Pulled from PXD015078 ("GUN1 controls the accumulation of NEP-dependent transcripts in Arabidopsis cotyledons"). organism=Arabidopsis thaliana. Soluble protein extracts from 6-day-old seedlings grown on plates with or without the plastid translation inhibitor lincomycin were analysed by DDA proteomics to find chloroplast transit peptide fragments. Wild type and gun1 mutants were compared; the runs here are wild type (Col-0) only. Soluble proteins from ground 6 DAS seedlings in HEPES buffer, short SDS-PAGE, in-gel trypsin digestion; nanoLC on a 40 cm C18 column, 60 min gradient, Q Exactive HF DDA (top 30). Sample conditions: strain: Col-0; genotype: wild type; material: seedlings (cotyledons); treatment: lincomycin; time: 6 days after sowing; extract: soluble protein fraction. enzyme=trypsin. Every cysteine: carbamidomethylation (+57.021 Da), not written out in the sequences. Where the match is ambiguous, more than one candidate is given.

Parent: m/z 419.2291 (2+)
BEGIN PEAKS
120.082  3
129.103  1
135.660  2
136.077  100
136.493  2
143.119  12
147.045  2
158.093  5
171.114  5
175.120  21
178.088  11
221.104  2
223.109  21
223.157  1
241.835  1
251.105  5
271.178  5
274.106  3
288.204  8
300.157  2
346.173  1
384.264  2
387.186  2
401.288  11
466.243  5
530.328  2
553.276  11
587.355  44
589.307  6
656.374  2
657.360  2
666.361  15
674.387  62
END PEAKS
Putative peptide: YSGEILR (near certain, 99%)
Mods: none | Molecular formula: C37H60N10O12 | Precursor mass error: +5.3 ppm | Intensity explained: 78% | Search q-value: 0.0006
Fragment ions:
m/z 136.077: imm(Y)
m/z 158.093: y1-NH3
m/z 175.120: y1
m/z 223.109: a2
m/z 251.105: b2
m/z 271.178: y2-NH3
m/z 274.106: int. SGE
m/z 288.204: y2
m/z 300.157: int. GEI
m/z 384.264: y3-NH3
m/z 401.288: y3
m/z 530.328: y4
m/z 587.355: y5
m/z 656.374: y6-H2O
m/z 657.360: y6-NH3
m/z 674.387: y6